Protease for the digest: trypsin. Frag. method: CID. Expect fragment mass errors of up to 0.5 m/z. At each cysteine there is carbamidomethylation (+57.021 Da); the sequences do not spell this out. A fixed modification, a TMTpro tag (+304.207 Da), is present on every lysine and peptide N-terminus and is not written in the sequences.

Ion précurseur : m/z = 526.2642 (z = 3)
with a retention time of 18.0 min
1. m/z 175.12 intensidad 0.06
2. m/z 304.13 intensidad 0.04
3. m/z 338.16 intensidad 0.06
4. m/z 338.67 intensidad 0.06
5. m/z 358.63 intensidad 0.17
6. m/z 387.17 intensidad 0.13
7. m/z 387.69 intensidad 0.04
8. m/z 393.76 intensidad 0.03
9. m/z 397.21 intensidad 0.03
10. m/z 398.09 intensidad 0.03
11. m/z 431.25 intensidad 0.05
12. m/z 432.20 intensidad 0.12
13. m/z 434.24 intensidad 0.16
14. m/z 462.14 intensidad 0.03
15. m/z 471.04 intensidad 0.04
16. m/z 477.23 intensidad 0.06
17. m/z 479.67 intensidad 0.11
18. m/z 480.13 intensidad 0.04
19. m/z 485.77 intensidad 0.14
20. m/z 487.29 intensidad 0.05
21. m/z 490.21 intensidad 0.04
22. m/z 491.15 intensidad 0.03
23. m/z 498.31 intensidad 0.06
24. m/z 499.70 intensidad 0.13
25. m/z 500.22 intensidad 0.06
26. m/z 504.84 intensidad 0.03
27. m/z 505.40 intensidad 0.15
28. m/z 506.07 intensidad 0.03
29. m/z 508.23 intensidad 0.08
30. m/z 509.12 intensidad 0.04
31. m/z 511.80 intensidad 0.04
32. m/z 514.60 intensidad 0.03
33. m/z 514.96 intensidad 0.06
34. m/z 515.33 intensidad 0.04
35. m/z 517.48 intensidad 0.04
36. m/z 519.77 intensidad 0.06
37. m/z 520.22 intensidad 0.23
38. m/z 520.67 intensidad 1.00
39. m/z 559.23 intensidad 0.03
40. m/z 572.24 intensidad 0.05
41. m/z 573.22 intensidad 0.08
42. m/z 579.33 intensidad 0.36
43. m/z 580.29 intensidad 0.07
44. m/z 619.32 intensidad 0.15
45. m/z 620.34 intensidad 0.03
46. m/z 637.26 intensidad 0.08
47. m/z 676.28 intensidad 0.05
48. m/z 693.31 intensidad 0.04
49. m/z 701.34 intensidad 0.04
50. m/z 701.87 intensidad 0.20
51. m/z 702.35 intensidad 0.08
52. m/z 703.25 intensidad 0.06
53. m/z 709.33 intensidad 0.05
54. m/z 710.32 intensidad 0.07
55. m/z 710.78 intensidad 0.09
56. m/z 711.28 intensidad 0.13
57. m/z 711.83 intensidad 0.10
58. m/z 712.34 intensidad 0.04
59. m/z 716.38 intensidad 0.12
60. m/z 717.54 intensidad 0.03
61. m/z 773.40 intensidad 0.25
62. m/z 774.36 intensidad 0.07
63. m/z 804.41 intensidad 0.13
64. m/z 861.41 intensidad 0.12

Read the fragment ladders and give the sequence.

With m/z 526.2642 and charge 3+, the precursor has a neutral mass of 1575.771 Da.

y series read C-terminus first; origin at water plus a proton (19.018):
y1 175.12: +156.10 = R
y2 304.13: +129.01 = E
y3 432.20: +128.07 = Q
y4 579.33: +147.13 = F
y5 716.38: +137.05 = H
y6 773.40: +57.02 = G
Last y ion to whole peptide (MH+): 803.38 = residues not identified by this step

Reading from the N-terminal end, the b series starts at a proton (1.007):
b1 434.24: +433.23 = E with the terminal +304.21
b2 505.40: +71.16 = A
b3 619.32: +113.92 = N
b4 676.28: +56.96 = G
b5 804.41: +128.13 = Q
b6 861.41: +57.00 = G

This spectrum was matched to EANGQGHFQER, which has a computed mass of 1575.771 Da.

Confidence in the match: confident
Matched peaks:
175.12	y1+
304.13	y2+
358.63	y5++
387.17	y6++
431.25	b6++
432.20	y3+
434.24	b1+
479.67	y8++
487.29	b2-H2O+
499.70	b7++
505.40	b2+
520.67	parent-H2O+++
572.24	y10++
579.33	y4+
580.29	y4+ M+1
619.32	b3+
620.34	b3+ M+1
637.26	b9++
676.28	b4+
701.87	b10++
716.38	y5+
717.54	y5+ M+1
773.40	y6+
774.36	y6+ M+1
804.41	b5+
861.41	b6+